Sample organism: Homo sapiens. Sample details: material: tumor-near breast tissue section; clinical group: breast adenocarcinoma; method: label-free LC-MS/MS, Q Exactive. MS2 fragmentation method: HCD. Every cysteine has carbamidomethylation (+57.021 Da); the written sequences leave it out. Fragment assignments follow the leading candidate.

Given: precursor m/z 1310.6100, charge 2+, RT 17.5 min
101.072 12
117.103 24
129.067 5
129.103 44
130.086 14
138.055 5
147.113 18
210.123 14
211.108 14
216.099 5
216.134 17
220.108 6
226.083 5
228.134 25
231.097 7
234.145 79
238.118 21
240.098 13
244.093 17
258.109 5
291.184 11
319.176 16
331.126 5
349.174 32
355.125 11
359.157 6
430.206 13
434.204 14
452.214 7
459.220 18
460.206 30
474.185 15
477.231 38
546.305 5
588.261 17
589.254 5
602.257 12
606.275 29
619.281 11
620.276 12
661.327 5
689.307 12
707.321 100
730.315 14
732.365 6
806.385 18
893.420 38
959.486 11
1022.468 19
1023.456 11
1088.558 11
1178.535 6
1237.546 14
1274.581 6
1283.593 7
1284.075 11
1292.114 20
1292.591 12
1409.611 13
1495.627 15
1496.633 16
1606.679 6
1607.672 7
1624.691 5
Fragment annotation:
| m/z | ion |
|---|---|
| 147.113 | y1+ |
| 234.145 | y2+ |
| 349.174 | y3+ |
| 477.231 | y4+ |
| 606.275 | y5+ |
| 707.321 | y6+ |
| 806.385 | y7+ |
| 893.420 | y8+ |
| 1022.468 | y9+ |
| 1237.546 | y11+ |
| 619.281 | y11++ |
| 129.103 | y1-H2O+ |
| 130.086 | y1-NH3+ |
| 216.134 | y2-H2O+ |
| 459.220 | y4-H2O+ |
| 460.206 | y4-NH3+ |
| 588.261 | y5-H2O+ |
| 589.254 | y5-NH3+ |
| 689.307 | y6-H2O+ |
| 1606.679 | y15-NH3+ |
| 216.099 | internal-QS |
| 231.097 | internal-TE |
| 240.098 | internal-QE-H2O |
| 244.093 | internal-QD |
| 258.109 | internal-QE |
| 331.126 | internal-QDS |
| 359.157 | internal-TEQ |
| 474.185 | internal-TEQD |
| 101.072 | imm. Q |
| 1607.672 | y15-NH3+ 13C |
Proposed peptide: (+42.01)-QWKVDNALQSGNSQESVTEQDSK
Confidence in the match: very strong, 99%
Elemental formula: C108H170N32O44 | Calculated monoisotopic mass: 2619.2049 Da | Mass error: +0.2 ppm | Share of listed intensity explained: 63% | Backbone bonds with an ion: 10 of 22 | Neutral mass: 2619.205 Da | Stretches of unproven order: Q1-N12, S13-Q14